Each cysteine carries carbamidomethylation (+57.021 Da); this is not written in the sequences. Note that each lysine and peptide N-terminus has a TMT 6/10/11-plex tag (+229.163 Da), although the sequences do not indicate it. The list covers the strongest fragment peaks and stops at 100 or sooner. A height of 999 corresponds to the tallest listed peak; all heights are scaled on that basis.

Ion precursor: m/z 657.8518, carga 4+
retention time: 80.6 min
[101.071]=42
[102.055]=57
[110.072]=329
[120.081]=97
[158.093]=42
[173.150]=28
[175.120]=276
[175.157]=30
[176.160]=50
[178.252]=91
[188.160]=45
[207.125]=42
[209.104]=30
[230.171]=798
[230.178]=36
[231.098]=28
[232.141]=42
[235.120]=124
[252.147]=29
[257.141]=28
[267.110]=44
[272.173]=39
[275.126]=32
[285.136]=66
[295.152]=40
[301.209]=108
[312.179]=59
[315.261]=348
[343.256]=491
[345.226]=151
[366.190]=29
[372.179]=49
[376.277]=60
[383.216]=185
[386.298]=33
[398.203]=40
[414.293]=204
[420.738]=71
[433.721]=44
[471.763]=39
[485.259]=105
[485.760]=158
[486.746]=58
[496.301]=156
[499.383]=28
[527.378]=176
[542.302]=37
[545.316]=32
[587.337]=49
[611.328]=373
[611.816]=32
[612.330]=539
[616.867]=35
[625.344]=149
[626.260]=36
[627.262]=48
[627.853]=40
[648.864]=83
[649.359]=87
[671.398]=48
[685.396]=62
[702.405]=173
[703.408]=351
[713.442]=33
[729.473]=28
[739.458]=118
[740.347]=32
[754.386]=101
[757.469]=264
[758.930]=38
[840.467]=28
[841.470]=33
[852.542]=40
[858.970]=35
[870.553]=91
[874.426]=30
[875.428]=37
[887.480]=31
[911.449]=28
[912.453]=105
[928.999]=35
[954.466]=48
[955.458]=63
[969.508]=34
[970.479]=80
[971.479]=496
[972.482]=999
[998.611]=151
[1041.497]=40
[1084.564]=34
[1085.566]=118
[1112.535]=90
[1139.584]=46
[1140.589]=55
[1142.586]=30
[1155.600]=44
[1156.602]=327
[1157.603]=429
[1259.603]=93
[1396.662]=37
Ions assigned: 175.120: y1+ | 312.179: y2+ | 383.216: y3+ | 496.301: y4+ | 625.344: y5+ | 754.386: y6+ | 912.453: y8+ | 1041.497: y9+ | 1112.535: y10+ | 1259.603: y11+ | 1396.662: y12+ | 301.209: b1+ | 414.293: b2+ | 527.378: b3+ | 757.469: b5+ | 870.553: b6+ | 998.611: b7+ | 616.867: b9++ | 685.396: b10++ | 758.930: b11++ | 858.970: b13++ | 887.480: b14++ | 158.093: y1-NH3+ | 295.152: y2-NH3+ | 366.190: y3-NH3+ | 739.458: b5-H2O+ | 852.542: b6-H2O+ | 928.999: b15-H2O++ | 386.298: a2+ | 499.383: a3+ | 729.473: a5+ | 372.179: int. PHH | 101.071: Imm-Q | 102.055: Imm-E | 110.072: Imm-H | 120.081: Imm-F | 230.171: intact tag
Match: ALIETLQPHHFAEGTEEIAHR
Match confidence: 0.99
Modified residues: only the fixed ones; Formula: C114[13C]4H183N32[15N]O35; Calculated mass: 2627.3659 Da; Matched intensity: 37%; Bond coverage: 18 of 20; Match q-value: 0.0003; Organism: Desulfitobacterium hafniense; Order not shown by the fragments: E4-T5, P8-H9
Looks chimeric with: LPFDHELGR, charge 2, m/z 656.87; its peaks: 232.141: y2+ | 345.226: y3+ | 611.328: y5+ | 702.405: b4+ | 970.479: y8+

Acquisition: The sample was sourced from Desulfitobacterium hafniense DCB-2. Sample details: strain: DCB-2; material: cells; extract: OFF-Gel peptide fraction; fraction: 05. Digestion protease: trypsin. Instrument: Orbitrap Fusion Lumos (fragmentation by HCD).